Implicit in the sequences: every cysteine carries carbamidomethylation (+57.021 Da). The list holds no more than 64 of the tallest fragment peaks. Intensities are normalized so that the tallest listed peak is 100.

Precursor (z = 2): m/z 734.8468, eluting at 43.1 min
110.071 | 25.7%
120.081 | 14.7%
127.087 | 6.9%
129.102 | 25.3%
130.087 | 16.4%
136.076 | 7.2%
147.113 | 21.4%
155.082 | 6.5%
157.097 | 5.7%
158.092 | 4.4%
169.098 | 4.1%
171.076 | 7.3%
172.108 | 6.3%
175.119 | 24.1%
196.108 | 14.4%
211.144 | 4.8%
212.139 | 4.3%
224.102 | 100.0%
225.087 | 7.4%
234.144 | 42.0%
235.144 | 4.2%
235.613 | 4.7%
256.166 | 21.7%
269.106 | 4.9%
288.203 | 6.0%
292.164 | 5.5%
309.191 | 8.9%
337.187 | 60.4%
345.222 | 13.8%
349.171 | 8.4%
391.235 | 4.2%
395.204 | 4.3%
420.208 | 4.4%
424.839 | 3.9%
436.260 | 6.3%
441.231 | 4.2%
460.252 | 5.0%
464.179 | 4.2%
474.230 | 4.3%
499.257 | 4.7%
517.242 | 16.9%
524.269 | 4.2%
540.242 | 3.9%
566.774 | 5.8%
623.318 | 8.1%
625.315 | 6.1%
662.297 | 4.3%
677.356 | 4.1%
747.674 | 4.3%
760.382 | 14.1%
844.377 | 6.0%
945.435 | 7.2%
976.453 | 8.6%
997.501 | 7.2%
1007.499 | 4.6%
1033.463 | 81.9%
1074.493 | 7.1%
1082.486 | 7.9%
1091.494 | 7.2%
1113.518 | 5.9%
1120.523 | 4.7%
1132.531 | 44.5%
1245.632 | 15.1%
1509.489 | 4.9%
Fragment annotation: 147.113 is y1 +K, 234.144 is y2 +S, 349.171 is y3 +N[+0.9840], 420.208 is y4 +A, 844.377 is y8, 945.435 is y9 +T, 1082.486 is y10 +H, 157.097 is b2 +GV, 256.166 is b3 +V, 524.269 is b5 +MH, 625.315 is b6 +T, 1120.523 is b11, 130.087 is y1-NH3, 129.102 is a2, 110.071 is imm. H, 120.081 is imm. F, 136.076 is imm. Y
Putative peptide: GVVMHTFGGYAN[+0.9840]SK (near certain)
Chemical formula: C65H97N17O20S | Error: -1.8 ppm | Share of listed intensity explained: 28% | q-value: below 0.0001 | Protein: WD repeat-containing protein 82 (WDR82, Q6UXN9) | Residues: 226-239 | Precursor neutral mass: 1467.679 Da | Order taken from the database: G1-V2, F7-Y10

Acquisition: organism=Homo sapiens. Proteolytic enzyme: trypsin. Setup: Q Exactive Plus, HCD.